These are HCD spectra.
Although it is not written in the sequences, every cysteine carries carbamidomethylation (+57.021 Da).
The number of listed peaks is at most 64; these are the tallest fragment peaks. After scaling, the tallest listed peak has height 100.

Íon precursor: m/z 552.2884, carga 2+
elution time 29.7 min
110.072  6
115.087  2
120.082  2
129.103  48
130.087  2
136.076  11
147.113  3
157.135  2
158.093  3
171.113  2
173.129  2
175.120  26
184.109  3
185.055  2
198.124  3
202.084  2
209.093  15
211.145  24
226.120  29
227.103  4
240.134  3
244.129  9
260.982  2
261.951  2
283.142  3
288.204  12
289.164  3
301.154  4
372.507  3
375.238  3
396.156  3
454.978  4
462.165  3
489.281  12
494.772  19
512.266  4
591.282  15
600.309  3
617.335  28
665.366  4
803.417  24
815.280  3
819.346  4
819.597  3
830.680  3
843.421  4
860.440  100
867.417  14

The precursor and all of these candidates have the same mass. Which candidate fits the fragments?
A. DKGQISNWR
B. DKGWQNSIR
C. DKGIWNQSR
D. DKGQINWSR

Choice B, DKGWQNSIR.

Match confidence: fairly high
Ions assigned: 860.440 (y7+) | 226.120 (b2-H2O+) | 617.335 (y5+) | 175.120 (y1+) | 803.417 (y6+) | 494.772 (y8++) | 489.281 (y4+) | 288.204 (y2+) | 244.129 (b2+) | 301.154 (b3+) | 227.103 (b2-NH3+) | 843.421 (y7-NH3+) | 600.309 (y5-NH3+) | 375.238 (y3+) | 158.093 (y1-NH3+) | 283.142 (b3-H2O+) | 202.084 (NS internal)